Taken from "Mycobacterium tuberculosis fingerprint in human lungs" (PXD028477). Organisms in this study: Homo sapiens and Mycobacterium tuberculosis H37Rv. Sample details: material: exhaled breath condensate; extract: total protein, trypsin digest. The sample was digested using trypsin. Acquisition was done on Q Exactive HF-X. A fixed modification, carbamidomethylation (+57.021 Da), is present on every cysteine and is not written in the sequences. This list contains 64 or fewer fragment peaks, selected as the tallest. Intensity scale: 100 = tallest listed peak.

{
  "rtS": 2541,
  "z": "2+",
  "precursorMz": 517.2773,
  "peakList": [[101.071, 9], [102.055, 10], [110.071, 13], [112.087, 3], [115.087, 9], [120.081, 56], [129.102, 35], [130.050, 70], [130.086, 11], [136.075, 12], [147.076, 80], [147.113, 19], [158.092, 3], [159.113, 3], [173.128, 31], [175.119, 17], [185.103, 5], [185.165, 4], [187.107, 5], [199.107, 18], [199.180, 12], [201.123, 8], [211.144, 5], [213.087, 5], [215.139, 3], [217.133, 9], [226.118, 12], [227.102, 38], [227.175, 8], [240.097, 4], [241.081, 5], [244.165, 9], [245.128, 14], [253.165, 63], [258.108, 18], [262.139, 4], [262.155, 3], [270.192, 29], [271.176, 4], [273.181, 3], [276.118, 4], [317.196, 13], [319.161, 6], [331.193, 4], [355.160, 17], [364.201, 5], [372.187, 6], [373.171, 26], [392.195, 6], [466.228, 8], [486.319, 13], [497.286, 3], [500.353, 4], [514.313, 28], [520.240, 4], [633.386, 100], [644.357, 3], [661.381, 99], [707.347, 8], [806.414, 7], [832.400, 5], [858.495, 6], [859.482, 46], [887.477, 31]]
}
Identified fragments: y1 147.076; y2 276.118; y3 373.171; y4 520.240; b2 270.192; b4 514.313; b5 661.381; b5++ 331.193; b7 887.477; y1-NH3 130.050; y2-H2O 258.108; y3-H2O 355.160; b2-NH3 253.165; b4-NH3 497.286; b5-NH3 644.357; a4 486.319; a5 633.386; a7 859.482; internal PQ[Deamidated]-CO 199.107; internal PF-CO 217.133; internal PQ[Deamidated] 227.102; internal PF 245.128; internal PFF 392.195; Q immonium 101.071; R-NH3 immonium 112.087; F immonium 120.081
ID: IRPFFPQ[Deamidated]Q
ID confidence: 99%
Next best: none found
Modifications: deamidation on Q7
Molecular formula: C50H72N12O12
Calculated mass: 1032.5393 Da
Mass error: +0.8 ppm
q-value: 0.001